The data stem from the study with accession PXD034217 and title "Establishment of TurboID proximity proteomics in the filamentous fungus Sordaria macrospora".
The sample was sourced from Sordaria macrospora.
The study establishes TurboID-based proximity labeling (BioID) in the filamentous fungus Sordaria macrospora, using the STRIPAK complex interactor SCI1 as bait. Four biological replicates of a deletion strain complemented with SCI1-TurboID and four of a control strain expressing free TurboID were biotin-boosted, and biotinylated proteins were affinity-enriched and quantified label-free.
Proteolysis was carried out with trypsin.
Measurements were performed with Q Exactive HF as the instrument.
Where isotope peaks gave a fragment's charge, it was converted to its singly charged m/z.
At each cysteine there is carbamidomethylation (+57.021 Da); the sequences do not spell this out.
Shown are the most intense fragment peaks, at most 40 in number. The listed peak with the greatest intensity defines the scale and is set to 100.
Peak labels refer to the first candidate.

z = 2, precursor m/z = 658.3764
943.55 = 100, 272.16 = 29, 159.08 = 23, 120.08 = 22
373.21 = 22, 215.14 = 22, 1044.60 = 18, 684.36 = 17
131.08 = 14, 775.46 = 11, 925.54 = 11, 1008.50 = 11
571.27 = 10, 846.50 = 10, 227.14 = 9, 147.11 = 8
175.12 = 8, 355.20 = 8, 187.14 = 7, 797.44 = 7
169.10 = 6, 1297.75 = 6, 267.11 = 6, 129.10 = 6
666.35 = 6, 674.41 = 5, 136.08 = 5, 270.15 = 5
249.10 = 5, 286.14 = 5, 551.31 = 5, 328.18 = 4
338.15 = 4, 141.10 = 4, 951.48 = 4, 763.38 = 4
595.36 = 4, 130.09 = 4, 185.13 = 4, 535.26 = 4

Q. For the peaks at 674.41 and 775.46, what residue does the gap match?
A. The spacing of 101.05 matches threonine (T), whose residue mass is 101.05.

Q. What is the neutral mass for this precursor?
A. Neutral mass: 1314.738 Da; formula: (m/z − 1.00728) × 2.

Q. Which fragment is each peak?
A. y1 at 147.11, y6 at 674.41, y7 at 775.46, y8 at 846.50, y9 at 943.55, y10 at 1044.60, b2 at 159.08, b3 at 272.16, b4 at 373.21, y1-H2O at 129.10, y1-NH3 at 130.09, y9-H2O at 925.54, b4-H2O at 355.20, a2 at 131.08, internal-PA-CO at 141.10, internal-PA at 169.10, internal-AL at 185.13, internal-LT-CO at 187.14, internal-LT at 215.14, internal-TPA at 270.15, internal-PATTAE at 571.27

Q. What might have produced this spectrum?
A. SALTPATTAELIK
Reliability: 99%
Alternatives: -

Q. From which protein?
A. Saccharopine dehydrogenase [NAD(+), L-lysine-forming] (SMACR_02849, A0A8S8ZV45), residues 133 to 145.

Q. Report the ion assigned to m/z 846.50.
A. m/z: 846.50 | Ion: y8 | Description: the last 8 residues (ATTAELIK), charge 1+